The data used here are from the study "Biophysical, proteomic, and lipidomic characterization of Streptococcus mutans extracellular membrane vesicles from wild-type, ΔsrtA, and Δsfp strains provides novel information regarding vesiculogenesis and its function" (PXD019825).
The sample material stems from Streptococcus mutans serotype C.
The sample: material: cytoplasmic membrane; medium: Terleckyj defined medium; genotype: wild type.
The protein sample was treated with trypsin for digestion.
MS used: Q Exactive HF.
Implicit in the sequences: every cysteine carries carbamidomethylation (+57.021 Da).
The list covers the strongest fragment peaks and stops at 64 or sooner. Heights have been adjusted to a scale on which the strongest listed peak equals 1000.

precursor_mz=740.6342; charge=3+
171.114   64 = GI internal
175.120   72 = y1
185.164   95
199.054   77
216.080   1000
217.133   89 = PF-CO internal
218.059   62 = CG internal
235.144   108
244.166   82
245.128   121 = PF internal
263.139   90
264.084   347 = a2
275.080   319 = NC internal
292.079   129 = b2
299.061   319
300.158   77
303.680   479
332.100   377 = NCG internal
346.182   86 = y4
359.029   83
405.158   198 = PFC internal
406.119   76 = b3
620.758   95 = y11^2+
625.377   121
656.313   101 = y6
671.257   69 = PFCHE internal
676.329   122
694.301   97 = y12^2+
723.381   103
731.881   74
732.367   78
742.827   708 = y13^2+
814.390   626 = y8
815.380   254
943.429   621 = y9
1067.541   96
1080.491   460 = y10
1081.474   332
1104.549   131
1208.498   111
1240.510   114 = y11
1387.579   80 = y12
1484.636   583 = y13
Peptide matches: {"CMNCGIPFCHEGTFYGGGR": "confident"}
Modifications: only the fixed ones | Formula: C93H134N28O28S4 | Calculated monoisotopic mass: 2218.8805 Da | Error: +0.1 ppm | Intensity explained: 59% | Backbone bonds with an ion: 11 of 18 | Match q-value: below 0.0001 | Protein's organism: Streptococcus mutans | Order not shown by the fragments: C1-M2, C4-I6, G12-T13, F14-Y15